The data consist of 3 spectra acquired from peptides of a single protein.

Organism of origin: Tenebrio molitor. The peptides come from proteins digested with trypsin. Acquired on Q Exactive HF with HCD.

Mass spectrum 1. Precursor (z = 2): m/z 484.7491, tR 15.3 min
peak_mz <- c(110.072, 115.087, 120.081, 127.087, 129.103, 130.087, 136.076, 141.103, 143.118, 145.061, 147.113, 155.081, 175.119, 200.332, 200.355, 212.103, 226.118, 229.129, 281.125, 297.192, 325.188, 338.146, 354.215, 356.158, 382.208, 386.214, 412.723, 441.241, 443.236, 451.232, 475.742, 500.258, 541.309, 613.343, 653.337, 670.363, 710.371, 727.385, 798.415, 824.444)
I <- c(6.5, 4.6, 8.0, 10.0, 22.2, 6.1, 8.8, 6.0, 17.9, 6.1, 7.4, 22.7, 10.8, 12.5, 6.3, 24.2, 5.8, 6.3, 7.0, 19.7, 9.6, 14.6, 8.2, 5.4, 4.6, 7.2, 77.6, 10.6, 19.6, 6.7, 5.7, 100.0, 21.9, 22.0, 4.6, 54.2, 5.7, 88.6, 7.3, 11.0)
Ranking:
  SGPGGLGGPNR (prob. 0.99)
What each peak is: 127.087 = int. GP-CO, 145.061 = b_2, 155.081 = int. GP, 175.119 = y_1, 212.103 = int. PN, 281.125 = b_4-H2O, 325.188 = int. PGGL, 338.146 = b_5-H2O, 356.158 = b_5, 382.208 = int. PGGLG, 386.214 = y_3, 412.723 = y_9(2+), 443.236 = y_4, 451.232 = b_6-H2O, 475.742 = prec-H2O(2+), 500.258 = y_5, 613.343 = y_6, 653.337 = y_7-NH3, 670.363 = y_7, 727.385 = y_8, 824.444 = y_9

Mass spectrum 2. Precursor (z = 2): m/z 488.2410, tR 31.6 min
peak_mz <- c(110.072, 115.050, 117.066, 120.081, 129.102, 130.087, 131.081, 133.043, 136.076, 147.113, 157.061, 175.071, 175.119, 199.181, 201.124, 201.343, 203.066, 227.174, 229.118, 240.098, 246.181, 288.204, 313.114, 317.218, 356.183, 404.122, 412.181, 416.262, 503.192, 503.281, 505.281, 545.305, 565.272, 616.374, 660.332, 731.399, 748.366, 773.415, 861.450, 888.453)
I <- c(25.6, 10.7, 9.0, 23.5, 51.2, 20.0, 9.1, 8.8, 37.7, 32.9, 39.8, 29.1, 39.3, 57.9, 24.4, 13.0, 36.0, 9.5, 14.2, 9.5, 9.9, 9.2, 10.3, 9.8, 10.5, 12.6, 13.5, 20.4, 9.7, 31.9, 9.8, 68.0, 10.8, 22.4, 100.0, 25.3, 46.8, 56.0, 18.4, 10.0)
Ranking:
  SDLDEQLR (prob. 0.99)
What each peak is: 175.071 = a_2, 175.119 = y_1, 203.066 = b_2, 288.204 = y_2, 416.262 = y_3, 545.305 = y_4, 660.332 = y_5, 773.415 = y_6

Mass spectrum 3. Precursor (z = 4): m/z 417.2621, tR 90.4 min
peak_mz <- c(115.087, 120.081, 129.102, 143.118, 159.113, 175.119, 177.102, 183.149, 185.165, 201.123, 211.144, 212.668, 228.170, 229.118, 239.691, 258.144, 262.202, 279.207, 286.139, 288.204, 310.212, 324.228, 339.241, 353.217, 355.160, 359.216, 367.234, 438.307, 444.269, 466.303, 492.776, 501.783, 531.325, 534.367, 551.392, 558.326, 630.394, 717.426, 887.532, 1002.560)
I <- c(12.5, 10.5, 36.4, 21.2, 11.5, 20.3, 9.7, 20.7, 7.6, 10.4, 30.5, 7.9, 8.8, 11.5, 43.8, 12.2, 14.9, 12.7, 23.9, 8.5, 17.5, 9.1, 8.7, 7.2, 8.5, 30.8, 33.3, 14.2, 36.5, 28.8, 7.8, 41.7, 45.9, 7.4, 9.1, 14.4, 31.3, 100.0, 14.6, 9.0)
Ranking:
  IKPLVLDGLSVDKLR (prob. 0.98)
What each peak is: 175.119 = y_1, 183.149 = int. PL-CO, 201.123 = int. LS, 211.144 = int. PL, 229.118 = int. LD, 258.144 = int. GLS, 286.139 = int. LDG, 288.204 = y_2, 310.212 = int. PLV, 324.228 = b_6-NH3(2+), 339.241 = b_3, 359.216 = y_6(2+), 438.307 = int. KPLV, 444.269 = y_8(2+), 466.303 = b_9-H2O(2+), 492.776 = y_9-H2O(2+), 501.783 = y_9(2+), 531.325 = y_4, 534.367 = b_5-NH3, 551.392 = b_5, 558.326 = y_10(2+), 630.394 = y_5, 717.426 = y_6, 887.532 = y_8, 1002.560 = y_9

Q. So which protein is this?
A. Histone H2A.V (GEV33_007391, A0A8J6HIE2).

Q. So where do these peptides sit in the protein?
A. SGPGGLGGPNR (234-244), SDLDEQLR (1035-1042), IKPLVLDGLSVDKLR (1172-1186).

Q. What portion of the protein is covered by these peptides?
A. 2% (34 of 1370 residues).